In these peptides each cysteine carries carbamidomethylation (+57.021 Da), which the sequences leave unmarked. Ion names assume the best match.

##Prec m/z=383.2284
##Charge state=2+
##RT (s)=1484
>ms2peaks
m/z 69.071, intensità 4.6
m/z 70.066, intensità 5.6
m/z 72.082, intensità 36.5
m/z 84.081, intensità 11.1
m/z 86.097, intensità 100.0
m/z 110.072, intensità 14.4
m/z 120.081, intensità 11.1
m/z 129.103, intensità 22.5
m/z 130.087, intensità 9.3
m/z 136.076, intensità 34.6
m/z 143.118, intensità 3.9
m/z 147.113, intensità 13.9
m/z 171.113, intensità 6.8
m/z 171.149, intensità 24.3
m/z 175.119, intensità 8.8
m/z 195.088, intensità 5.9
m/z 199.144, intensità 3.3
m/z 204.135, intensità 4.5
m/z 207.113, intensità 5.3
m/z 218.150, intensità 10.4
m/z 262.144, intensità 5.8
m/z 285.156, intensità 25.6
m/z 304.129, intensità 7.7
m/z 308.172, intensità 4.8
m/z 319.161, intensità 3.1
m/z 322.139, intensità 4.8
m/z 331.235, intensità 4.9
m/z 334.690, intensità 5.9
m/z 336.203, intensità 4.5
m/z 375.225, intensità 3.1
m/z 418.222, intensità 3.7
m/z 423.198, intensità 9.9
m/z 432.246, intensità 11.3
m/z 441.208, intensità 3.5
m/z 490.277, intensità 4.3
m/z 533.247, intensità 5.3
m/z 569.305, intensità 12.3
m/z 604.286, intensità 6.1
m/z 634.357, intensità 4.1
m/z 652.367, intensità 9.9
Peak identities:
147.113: y(1)
218.150: y(2)
331.235: y(3)
652.367: y(6)
171.113: b(2)
129.103: y(1)-18
130.087: y(1)-17
634.357: y(6)-18
143.118: a(2)
304.129: int GTY-18
322.139: int GTY
84.081: imm K-17
86.097: imm L/I
136.076: imm Y
Top hit: IGTYLAK
Estimated confidence: secure, 99%
Formula: C36H60N8O10
Precursor mass error: -1.3 ppm
Matched intensity: 51%
Bonds covered: 5 of 6
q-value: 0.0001
From protein: Radical SAM core domain-containing protein (FRAAL1435, Q0RQT0)
Protein positions: 11-17
Taxon: Frankia alni

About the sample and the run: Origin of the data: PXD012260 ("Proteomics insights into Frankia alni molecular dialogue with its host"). Species of origin: Frankia alni ACN14a. The sample: strain: ACN14a. Proteolytic enzyme: trypsin. MS instrument: Q Exactive.